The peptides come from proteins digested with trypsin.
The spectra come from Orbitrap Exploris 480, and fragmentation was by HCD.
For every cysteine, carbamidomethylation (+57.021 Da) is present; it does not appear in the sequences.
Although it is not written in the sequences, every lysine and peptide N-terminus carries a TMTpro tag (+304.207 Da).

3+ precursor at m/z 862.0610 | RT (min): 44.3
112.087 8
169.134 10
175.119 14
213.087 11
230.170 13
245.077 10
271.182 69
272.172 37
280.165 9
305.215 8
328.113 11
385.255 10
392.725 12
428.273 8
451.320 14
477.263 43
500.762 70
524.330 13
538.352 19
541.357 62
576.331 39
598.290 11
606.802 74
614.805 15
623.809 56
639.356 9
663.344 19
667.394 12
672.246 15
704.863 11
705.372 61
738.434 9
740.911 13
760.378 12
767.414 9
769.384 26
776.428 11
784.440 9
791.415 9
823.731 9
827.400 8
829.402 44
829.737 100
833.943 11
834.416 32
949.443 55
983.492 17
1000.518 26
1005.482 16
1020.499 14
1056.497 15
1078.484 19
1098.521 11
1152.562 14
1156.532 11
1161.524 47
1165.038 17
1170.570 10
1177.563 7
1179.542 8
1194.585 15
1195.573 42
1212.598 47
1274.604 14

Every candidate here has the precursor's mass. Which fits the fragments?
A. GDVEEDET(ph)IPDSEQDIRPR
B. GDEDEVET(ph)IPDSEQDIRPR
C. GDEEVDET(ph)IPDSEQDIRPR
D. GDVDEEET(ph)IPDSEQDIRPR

A, namely GDVEEDET(ph)IPDSEQDIRPR. How many b and y ions match? 18 for A, 15 for B, 16 for C and 16 for D.

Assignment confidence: high, 99%
Annotated peaks: 112.087 imm. R-17, 175.119 y1, 213.087 internal PD, 245.077 internal ED, 271.182 y4(2+), 272.172 y2, 305.215 tag ion, 392.725 y6(2+), 428.273 y3, 477.263 b2, 500.762 y8(2+), 524.330 y4-17, 541.357 y4, 576.331 b3, 598.290 y10-17(2+), 606.802 y10(2+), 639.356 y5-17, 663.344 y11(2+), 672.246 internal PDSEQD, 704.863 y12-98(2+), 705.372 b4, 767.414 y6-17, 769.384 y13-98(2+), 784.440 y6, 829.402 p-98(3+), 829.737 p-98(3+) iso1, 834.416 b5, 949.443 b6, 983.492 y8-17, 1000.518 y8, 1005.482 y17-98(2+), 1078.484 b7, 1098.521 y9-17, 1161.524 b8-98, 1194.585 y10-18, 1195.573 y10-17, 1212.598 y10, 1274.604 b9-98